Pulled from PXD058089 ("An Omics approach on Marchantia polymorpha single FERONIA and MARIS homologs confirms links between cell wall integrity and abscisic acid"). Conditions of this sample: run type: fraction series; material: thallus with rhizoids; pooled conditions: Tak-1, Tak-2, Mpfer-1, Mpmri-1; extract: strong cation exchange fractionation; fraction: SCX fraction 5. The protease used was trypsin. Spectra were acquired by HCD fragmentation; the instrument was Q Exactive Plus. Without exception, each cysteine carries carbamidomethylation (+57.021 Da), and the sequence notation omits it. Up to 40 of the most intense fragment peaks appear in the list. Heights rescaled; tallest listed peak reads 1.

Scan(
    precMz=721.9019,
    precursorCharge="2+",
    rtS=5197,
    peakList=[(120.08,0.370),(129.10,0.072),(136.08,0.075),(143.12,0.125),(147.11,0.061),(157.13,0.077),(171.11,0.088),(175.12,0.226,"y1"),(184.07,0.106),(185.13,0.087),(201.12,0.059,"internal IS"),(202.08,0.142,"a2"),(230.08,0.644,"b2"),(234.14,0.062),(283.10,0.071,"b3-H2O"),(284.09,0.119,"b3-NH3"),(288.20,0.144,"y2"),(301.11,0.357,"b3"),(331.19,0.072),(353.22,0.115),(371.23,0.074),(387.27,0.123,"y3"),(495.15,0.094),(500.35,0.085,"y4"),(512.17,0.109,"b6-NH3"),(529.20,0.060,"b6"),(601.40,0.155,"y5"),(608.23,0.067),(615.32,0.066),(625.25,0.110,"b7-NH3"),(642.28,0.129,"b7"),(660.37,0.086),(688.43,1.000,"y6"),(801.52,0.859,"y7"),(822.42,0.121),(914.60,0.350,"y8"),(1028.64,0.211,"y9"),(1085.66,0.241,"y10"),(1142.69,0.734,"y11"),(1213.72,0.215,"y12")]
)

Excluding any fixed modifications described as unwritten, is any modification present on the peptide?
No modifications to list.

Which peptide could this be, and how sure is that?
NDAGGNLISTLVLR (0.99)